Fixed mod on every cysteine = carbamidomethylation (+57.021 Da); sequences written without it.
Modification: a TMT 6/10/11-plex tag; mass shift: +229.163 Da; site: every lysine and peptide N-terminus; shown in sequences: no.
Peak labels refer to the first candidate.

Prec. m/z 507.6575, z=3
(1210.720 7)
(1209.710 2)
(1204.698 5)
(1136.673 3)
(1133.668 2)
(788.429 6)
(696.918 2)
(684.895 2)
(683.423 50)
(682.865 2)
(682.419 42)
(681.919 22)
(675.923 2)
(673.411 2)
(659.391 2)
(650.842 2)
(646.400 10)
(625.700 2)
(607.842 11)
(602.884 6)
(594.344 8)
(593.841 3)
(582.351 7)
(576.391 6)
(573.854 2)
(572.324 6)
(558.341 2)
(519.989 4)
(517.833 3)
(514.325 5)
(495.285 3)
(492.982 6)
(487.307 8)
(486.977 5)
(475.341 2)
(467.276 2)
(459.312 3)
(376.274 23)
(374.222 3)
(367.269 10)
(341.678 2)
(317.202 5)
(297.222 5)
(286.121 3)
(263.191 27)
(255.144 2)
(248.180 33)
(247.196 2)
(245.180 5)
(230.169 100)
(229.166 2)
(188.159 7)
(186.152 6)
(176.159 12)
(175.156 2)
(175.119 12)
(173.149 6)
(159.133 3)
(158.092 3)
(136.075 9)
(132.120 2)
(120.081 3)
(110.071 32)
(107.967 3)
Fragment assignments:
y1 +K: 376.274
y2 2+ +K: 367.269
y5 2+ +ATE: 517.833
y7 2+ +GL: 602.884
b1 +S: 317.202
b2 +G: 374.222
b3 +L: 487.307
b4 +A: 558.341
b5 +T: 659.391
b6 +E: 788.429
a3: 459.312
whole tag: 230.169
Assignment: SGLATEKK
How sure: 0.90
Elemental formula: C59[13C]12H124N13[15N]3O19
Mass error: -2.3 ppm
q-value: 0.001
Source protein: Cytoskeleton-associated protein 5 (Ckap5, A2AGT5)
Protein positions: 505-512
Observed mass: 1519.951 Da
Residues whose order the peaks leave open: none

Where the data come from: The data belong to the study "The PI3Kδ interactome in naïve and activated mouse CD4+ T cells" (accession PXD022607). Sample species: Mus musculus. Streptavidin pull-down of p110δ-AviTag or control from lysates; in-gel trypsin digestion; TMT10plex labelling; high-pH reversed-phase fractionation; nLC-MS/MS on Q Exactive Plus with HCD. The proteins were cleaved with trypsin. Tandem mass spectra were obtained on Q Exactive Plus by means of HCD fragmentation.